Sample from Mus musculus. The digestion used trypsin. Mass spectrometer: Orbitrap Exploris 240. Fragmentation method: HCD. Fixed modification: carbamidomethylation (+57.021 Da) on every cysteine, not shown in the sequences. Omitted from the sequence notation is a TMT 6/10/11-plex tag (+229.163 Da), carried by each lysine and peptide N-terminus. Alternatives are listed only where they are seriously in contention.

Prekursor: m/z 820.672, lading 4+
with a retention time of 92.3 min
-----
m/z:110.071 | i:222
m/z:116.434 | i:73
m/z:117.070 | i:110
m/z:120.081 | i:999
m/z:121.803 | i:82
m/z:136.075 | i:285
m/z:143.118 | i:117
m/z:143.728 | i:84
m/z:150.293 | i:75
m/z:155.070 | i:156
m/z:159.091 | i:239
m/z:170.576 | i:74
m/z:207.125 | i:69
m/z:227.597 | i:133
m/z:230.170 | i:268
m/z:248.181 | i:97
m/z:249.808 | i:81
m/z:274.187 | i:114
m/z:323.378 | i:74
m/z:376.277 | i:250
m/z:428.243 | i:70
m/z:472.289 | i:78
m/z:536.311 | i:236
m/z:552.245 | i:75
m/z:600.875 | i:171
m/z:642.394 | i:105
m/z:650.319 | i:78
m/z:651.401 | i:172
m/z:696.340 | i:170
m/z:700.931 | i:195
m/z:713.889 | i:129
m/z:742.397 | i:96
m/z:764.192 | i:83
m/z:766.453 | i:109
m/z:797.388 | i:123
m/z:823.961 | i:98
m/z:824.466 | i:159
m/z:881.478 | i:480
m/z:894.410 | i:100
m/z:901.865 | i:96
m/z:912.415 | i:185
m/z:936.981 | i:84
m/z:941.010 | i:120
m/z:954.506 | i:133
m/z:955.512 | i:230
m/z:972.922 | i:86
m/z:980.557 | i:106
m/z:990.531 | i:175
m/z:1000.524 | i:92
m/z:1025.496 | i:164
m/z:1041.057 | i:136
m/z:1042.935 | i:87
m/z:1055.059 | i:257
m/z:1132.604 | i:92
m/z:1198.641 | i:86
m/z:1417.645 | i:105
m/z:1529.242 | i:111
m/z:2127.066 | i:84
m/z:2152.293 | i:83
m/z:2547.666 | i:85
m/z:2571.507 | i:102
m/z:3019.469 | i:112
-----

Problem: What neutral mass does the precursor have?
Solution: By the relation M = (m/z − 1.00728) × 4, M is 3278.659 Da.

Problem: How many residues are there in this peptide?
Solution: Residues: 22.

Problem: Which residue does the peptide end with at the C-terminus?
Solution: Lysine, K.

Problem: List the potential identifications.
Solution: ATAEQLKTVMDDFAQFLDTCCK (99%)

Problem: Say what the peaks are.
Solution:
imm(F) 120.081
b12++ 881.478
intact tag 230.170
y1 376.277
y2 536.311
b9++ 700.931
y5 912.415
b14++ 990.531
b8++ 651.401
b7++ 600.875
y3 696.340
y6 1025.496
b11++ M+1 824.466
y4 797.388
b10++ 766.453
b8-H2O++ 642.394
y5-H2O 894.410
b11++ 823.961

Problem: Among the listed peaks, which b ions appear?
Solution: b7, b8, b9, b10, b11, b12 and b14.

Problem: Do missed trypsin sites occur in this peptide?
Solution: 1 left uncut: after K7.

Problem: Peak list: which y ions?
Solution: y1, y2, y3, y4, y5 and y6.

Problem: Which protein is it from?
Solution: Albumin (Alb, P07724), residues 563 to 584.